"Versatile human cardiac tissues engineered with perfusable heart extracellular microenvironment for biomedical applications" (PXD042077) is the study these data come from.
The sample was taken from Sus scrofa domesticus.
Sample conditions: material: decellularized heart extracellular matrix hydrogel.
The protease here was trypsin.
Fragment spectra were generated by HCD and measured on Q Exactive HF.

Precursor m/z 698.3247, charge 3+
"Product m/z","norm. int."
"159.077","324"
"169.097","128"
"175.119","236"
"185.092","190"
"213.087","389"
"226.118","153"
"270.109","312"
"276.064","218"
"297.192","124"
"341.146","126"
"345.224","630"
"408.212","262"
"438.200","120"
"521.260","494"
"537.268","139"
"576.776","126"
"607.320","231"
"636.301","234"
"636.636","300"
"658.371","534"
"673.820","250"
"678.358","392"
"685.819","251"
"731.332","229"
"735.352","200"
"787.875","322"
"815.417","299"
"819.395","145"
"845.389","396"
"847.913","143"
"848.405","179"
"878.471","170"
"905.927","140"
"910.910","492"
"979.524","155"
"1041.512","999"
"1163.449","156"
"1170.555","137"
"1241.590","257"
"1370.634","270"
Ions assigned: 159.077 (a2), 169.097 (internal AP), 175.119 (y1), 185.092 (internal PD-CO), 213.087 (internal PD), 226.118 (internal GPA), 270.109 (internal PDG), 341.146 (internal APDG), 345.224 (y3), 408.212 (y7^2), 438.200 (internal PDGPA), 521.260 (y9^2), 537.268 (internal PDGPAV), 576.776 (y10-H2O^2), 607.320 (y5), 636.301 (y18^3), 636.636 (y18^3 isotope), 678.358 (y6), 685.819 (y12^2), 735.352 (y13^2), 815.417 (y7), 819.395 (y15^2), 847.913 (y16^2), 1041.512 (y9), 1170.555 (y10), 1241.590 (y11), 1370.634 (y12)
Best match: DAPDGPAVEAEPEHAFDGLR, probability 99%
Formula: C90H133N25O33 | Calculated monoisotopic mass: 2091.9498 Da | Precursor mass error: +1.2 ppm | Matched intensity: 69% | Bond coverage: 13 of 19 | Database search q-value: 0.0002 | Measured neutral mass: 2091.952 Da